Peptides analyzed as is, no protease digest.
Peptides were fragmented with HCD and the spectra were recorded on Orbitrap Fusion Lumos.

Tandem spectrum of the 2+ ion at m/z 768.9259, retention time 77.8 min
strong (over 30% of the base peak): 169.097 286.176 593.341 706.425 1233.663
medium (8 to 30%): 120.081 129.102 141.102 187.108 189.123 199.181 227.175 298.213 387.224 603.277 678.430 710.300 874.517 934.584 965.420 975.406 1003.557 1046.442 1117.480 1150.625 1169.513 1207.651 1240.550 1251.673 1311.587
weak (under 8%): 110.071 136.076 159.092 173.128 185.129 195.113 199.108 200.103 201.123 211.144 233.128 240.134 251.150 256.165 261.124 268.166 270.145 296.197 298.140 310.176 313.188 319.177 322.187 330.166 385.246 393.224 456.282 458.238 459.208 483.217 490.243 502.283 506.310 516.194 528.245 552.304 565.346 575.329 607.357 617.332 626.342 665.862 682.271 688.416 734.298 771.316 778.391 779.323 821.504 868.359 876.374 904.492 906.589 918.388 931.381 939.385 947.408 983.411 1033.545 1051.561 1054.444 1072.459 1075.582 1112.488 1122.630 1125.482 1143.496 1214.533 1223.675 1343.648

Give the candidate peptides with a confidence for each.
VTLAAHLPAEFTPAV [0.99]

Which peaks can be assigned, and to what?
110.07 immonium H; 120.08 immonium F; 141.10 internal PA-CO; 169.10 internal PA; 173.13 a2; 185.13 internal LA; 189.12 y2; 199.11 internal TP; 201.12 b2; 211.14 internal LP; 251.15 internal HL; 256.17 internal LAA; 268.17 y3-H2O; 270.15 internal TPA; 286.18 y3; 296.20 b3-H2O; 298.14 internal PAE; 322.19 internal AHL; 385.25 b4; 387.22 y4; 393.22 internal LAAH; 456.28 b5; 502.28 b10++; 565.35 a6; 575.33 b6-H2O; 593.34 b6; 617.33 b12-H2O++; 626.34 b12++; 665.86 b13-H2O++; 678.43 a7; 688.42 b7-H2O; 706.43 b7; 874.52 b9; 1003.56 b10; 1122.63 a11; 1150.63 b11; 1223.68 a12; 1233.66 b12-H2O; 1251.67 b12

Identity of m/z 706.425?
The signal at m/z 706.425 is annotated b7: the first 7 residues (VTLAAHL), charge 1+.

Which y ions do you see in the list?
y2, y3 and y4.

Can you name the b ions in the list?
b2, b4, b5, b6, b7, b9, b10, b11 and b12.